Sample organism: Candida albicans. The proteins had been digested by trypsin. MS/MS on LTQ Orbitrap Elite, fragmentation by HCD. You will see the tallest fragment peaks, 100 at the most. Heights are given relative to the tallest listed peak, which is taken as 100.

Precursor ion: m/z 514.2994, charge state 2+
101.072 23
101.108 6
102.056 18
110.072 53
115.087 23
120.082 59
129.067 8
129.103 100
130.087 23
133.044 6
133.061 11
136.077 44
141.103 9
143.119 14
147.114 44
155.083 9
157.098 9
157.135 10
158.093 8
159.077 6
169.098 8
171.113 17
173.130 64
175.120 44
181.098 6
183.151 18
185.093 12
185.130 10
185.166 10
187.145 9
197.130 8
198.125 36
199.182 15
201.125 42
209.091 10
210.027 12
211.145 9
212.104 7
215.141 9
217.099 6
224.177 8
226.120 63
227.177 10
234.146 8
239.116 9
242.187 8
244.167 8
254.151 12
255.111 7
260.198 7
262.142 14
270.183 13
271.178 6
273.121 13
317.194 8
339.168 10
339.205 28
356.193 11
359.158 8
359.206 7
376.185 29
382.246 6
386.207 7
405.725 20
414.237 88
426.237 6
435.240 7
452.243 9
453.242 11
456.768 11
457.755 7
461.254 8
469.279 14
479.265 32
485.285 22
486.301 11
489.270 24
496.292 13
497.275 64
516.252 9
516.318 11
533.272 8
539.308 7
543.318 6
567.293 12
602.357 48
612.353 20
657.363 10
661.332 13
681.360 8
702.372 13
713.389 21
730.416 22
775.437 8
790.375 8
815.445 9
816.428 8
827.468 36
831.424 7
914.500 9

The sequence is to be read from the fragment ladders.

A precursor at m/z 514.2994 with charge 2+ means a neutral mass of 1026.584 Da.

y ions: C-terminus first, starting mass water plus a proton (19.018):
y1 147.114: +128.096 = K
y2 262.142: +115.028 = D
y3 376.185: +114.043 = N
y4 489.270: +113.085 = L/I
y5 602.357: +113.087 = L/I
y6 730.416: +128.059 = Q
y7 827.468: +97.052 = P
y8 914.500: +87.032 = S
Taking the last y ion from MH+ leaves 113.09 = L/I

b ladder as read from the N-terminus, with a proton (1.007) as the base:
b2 201.125: +200.118 = maybe L/I + S, or T + V; order not shown
b4 426.237: +225.112 = maybe P + Q; order not shown

With a calculated mass of 1026.571 Da, ISPQLINDK is the matched peptide. The ladders do not distinguish L from I.

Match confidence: fairly confident
Annotated peaks: 147.11 = y1 | 262.14 = y2 | 376.19 = y3 | 489.27 = y4 | 602.36 = y5 | 730.42 = y6 | 827.47 = y7 | 414.24 = y7²⁺ | 914.50 = y8 | 457.76 = y8²⁺ | 201.13 = b2 | 426.24 = b4 | 129.10 = y1-H2O | 130.09 = y1-NH3 | 359.16 = y3-NH3 | 713.39 = y6-NH3 | 405.73 = y7-NH3²⁺ | 173.13 = a2 | 270.18 = a3 | 339.21 = int PQL | 469.28 = int QLIN | 681.36 = int PQLIND | 101.07 = imm Q | 101.11 = imm K